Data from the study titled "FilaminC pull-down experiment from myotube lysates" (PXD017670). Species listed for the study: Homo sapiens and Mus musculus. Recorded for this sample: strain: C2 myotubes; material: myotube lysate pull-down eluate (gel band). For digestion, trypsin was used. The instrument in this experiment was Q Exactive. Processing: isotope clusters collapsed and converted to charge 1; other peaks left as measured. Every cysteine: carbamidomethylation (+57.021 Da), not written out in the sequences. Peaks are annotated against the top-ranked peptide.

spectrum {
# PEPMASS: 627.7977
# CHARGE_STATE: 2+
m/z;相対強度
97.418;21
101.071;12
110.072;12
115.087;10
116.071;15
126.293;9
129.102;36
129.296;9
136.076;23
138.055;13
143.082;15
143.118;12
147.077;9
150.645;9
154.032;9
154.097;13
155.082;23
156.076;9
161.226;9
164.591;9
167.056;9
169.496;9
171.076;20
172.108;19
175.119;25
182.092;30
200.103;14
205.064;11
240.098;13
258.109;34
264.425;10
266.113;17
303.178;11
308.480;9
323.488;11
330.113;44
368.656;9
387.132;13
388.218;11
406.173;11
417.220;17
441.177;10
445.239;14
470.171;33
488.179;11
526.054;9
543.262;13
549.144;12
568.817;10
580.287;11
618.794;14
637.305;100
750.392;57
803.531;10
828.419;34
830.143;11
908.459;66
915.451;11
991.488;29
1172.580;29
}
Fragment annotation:
- 175.119: y1 +R
- 303.178: y2 +Q
- 417.220: y3 +N
- 580.287: y4 +Y
- 637.305: y5 +G
- 750.392: y6 +I
- 908.459: y8 +GT
- 200.103: b2 +QA
- 182.092: b2-H2O
- 330.113: b3-NH3
- 387.132: b4-NH3
- 488.179: b5-NH3
- 101.071: a1
- 172.108: a2
- 618.794: precursor-H2O++
- 205.064: internal-M[Oxidation]G
- 406.173: internal-YNQ
- 136.076: imm(Y)
Top candidate: QAM[Oxidation]GTIGYNQR
Reliability: 0.99
Modifications: oxidation on M3 | Mass error: -1.1 ppm | Share of listed intensity explained: 44% | Observed mass: 1253.581 Da